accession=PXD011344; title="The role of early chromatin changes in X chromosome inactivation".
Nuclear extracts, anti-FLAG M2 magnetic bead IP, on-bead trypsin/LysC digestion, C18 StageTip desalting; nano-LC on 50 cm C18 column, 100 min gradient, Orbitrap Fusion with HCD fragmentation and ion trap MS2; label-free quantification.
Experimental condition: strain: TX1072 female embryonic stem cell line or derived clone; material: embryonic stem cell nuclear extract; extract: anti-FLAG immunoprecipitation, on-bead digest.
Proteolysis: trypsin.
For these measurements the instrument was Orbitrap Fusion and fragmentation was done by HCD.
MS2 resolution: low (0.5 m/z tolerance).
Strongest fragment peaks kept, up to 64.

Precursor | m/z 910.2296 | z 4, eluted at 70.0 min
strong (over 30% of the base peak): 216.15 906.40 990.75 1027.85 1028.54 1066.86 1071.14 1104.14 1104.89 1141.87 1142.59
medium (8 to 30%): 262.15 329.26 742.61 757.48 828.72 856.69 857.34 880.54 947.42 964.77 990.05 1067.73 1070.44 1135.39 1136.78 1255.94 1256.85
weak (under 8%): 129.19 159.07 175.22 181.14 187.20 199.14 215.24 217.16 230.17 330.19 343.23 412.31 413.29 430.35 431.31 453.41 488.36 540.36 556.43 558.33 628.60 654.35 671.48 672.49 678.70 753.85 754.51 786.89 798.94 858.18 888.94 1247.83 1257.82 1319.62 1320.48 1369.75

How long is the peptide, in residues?
31 residues.

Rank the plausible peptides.
SQITQLESLKQLHGFTITEQPFPLQREPESR
Confidence: 99%

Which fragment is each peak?
1104.14 y28^3, 216.15 b2, 1142.59 b20^2, 1066.86 y18^2, 1027.85 y26^3, 990.05 y25^3, 1070.44 y27^3, 1135.39 y19^2, 857.34 y14^2, 757.48 y19^3, 964.77 y16^2, 880.54 y22^3, 329.26 b3, 262.15 y2, 1255.94 y21^2, 742.61 y12^2, 430.35 b4, 412.31 b4-18, 488.36 y4, 671.48 b6, 199.14 b2-17, 540.36 b5-18, 654.35 b6-17, 558.33 b5, 175.22 y1, 1369.75 b12, 1319.62 y22^2, 431.31 b4 isotope

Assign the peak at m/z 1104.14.
That's y28^3 at m/z 1104.14, in other words the last 28 residues (TQLESLKQLHGFTITEQPFPLQREPESR), charge 3+.

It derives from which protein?
Centrosomal protein of 55 kDa (Cep55, Q8BT07), residues 388 to 418.

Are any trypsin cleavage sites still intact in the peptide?
n = 2; after K10 and R26.